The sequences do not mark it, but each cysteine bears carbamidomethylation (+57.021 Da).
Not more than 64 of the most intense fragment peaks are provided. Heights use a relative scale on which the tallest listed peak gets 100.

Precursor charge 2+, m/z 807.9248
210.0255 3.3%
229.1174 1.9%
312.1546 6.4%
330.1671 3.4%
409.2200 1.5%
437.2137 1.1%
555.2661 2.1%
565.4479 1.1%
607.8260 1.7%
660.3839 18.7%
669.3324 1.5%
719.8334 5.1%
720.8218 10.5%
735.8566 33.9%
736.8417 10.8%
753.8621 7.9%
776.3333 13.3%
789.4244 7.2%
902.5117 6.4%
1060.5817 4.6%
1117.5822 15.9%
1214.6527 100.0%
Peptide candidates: {"IDTAPGSALEPQLFR": "99%"}
Elemental formula: C72H115N19O23
Intensity explained: 64%
Bond coverage: 8 of 14
Measured neutral mass: 1613.835 Da
Residues whose order the peaks leave open: I1-D2, S7-A8, P11-R15
Assigned peaks:
229.1174 → b2
312.1546 → b3-H2O
330.1671 → b3
607.8260 → y11²⁺
660.3839 → y5
789.4244 → y6
902.5117 → y7
1060.5817 → y9
1117.5822 → y10
1214.6527 → y11

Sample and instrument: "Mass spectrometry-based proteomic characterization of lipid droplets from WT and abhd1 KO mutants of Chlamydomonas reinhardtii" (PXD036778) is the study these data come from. The sample originates from Chlamydomonas reinhardtii. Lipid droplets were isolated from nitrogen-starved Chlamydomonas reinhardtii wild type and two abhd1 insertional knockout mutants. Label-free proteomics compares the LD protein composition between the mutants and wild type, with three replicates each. Sample details: material: isolated lipid droplets; treatment: nitrogen starvation; genotype: abhd1-1 knockout. The protease used was trypsin. MS used: Q Exactive HF.